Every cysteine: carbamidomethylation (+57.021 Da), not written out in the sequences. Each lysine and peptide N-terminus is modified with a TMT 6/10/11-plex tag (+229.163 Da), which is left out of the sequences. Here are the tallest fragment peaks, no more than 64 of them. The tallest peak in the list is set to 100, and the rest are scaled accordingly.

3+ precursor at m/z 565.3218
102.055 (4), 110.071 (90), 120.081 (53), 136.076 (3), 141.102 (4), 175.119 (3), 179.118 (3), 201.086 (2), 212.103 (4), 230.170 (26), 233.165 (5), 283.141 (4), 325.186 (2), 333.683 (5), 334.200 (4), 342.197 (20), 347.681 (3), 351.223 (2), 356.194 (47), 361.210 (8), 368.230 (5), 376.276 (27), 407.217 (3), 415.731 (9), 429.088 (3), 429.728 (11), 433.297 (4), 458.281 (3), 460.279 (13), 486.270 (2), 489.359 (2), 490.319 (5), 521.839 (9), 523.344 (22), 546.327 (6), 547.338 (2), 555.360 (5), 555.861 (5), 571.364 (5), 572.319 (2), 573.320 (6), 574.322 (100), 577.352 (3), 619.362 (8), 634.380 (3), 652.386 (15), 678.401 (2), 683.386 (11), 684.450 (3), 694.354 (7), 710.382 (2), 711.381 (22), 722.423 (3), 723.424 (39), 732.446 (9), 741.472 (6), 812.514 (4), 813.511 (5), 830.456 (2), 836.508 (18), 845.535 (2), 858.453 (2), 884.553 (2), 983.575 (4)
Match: MVNHFIAEFK
Assignment confidence: confident, 99%
Could also be: none
Mods: only the fixed ones
Elemental formula: C74[13C]8H126N16[15N]2O18S
Theoretical neutral mass: 1692.9427 Da
Precursor error: +0.5 ppm
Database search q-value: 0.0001
Measured neutral mass: 1692.944 Da
Annotated peaks: 376.28 (y1); 523.34 (y2); 652.39 (y3); 723.42 (y4); 836.51 (y5); 983.58 (y6); 361.21 (b1); 460.28 (b2); 574.32 (b3); 711.38 (b4); 356.19 (b4²⁺); 858.45 (b5); 429.73 (b5²⁺); 486.27 (b6²⁺); 634.38 (y3-H2O); 694.35 (b4-NH3); 347.68 (b4-NH3²⁺); 546.33 (a3); 683.39 (a4); 830.46 (a5); 201.09 (internal-AE); 102.06 (immonium E); 110.07 (immonium H); 120.08 (immonium F); 230.17 (tag ion)

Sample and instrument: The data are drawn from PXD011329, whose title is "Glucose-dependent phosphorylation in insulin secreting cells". The biological source of the sample is Rattus norvegicus. Conditions of this sample: strain: INS-1E; material: cell lysate; medium: Krebs-Ringer bicarbonate HEPES buffer; multiplexed conditions: high glucose 16.7 mM and low glucose 2.5 mM at 5, 30 and 60 min. Protease: trypsin. For these measurements the instrument was LTQ Orbitrap Elite.